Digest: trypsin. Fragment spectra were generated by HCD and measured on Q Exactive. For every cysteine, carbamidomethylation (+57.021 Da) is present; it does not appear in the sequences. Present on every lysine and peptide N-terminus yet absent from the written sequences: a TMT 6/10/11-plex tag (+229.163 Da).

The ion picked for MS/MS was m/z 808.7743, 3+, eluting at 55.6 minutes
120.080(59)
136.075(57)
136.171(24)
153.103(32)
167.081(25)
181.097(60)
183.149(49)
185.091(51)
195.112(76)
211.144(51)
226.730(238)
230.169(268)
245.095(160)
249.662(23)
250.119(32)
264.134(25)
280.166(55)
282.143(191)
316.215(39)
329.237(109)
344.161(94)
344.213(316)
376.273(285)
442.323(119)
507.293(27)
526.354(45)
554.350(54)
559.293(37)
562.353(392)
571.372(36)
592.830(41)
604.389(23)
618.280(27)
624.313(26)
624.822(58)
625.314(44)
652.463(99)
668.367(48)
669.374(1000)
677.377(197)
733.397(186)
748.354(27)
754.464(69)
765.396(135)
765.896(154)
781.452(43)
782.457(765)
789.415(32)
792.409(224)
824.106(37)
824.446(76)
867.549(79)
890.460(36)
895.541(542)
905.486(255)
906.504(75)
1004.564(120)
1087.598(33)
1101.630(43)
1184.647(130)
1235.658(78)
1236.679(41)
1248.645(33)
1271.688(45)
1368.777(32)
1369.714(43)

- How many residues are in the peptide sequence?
  17 residues long.

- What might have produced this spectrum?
  NPLDLLPPSPM(ox)VLDDWK - confident

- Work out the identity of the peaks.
  b4 669.37; b5 782.46; b6 895.54; y2 562.35; b1 344.21; y1 376.27; intact tag 230.17; y5 905.49; y4 792.41; y3 677.38; int PPS 282.14; y11-CH4SO++ 733.40; int PM(ox) 245.10; y11++ isotope 765.90; y11++ 765.40; y8-CH4SO 1184.65; y6 1004.56; int PM(ox)V 344.16; a6 867.55; int PP 195.11; y5 isotope 906.50; a5 754.46; y8++ 624.82; b3 554.35; int PL 211.14; int PS 185.09; int PL-CO 183.15; y9-CH4SO 1271.69; a3 526.35; y8++ isotope 625.31; y8-CH4SO++ 592.83; a1 316.22; y8 1248.65; y7-CH4SO 1087.60; int PS-H2O 167.08; int PPS-H2O 264.13

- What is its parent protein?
  Probable elongation factor 1-gamma 1 (At1g09640, O04487), residues 256 to 272 (shared; other genes: 4).

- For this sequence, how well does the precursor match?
  Computed m/z 808.7798, giving -6.8 ppm error.

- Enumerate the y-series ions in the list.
  y1, y2, y3, y4, y5, y6, y8 and y11.

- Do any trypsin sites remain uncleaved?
  No, none.